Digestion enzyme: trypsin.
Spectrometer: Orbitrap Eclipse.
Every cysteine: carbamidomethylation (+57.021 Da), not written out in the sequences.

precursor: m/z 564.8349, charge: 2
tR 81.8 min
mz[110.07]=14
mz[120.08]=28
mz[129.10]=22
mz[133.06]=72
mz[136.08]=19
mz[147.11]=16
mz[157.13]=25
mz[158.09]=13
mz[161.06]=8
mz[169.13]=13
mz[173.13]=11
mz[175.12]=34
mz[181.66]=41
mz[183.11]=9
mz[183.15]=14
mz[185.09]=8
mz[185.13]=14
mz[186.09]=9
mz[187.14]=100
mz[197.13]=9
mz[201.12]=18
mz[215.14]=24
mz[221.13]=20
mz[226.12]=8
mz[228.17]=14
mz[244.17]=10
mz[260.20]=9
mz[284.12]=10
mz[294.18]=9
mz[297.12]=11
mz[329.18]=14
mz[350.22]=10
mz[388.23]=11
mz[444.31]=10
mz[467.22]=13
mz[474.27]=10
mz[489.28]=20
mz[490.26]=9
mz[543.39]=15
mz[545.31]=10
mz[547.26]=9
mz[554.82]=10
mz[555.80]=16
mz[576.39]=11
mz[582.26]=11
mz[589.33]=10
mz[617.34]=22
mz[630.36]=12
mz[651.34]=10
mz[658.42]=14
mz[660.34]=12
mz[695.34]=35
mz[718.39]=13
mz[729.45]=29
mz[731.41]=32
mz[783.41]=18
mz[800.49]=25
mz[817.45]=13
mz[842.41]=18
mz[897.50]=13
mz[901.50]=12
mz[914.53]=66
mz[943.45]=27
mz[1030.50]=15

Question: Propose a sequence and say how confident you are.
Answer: TLNAADVALLK, 0.99

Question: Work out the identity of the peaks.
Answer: y1-H2O = 129.10, y1 = 147.11, a2 = 187.14, b2-H2O = 197.13, b2 = 215.14, y2 = 260.20, b3 = 329.18, y4 = 444.31, y5 = 543.39, y6 = 658.42, y7 = 729.45, y8 = 800.49, y9-NH3 = 897.50, y9 = 914.53
Apparently also in the isolation window: VHLLLATQSLQTGGVR/3 at m/z 565.00, with y1 = 175.12, b3 = 350.22, y5 = 489.28, b5 = 576.39, y6 = 617.34, y8 = 817.45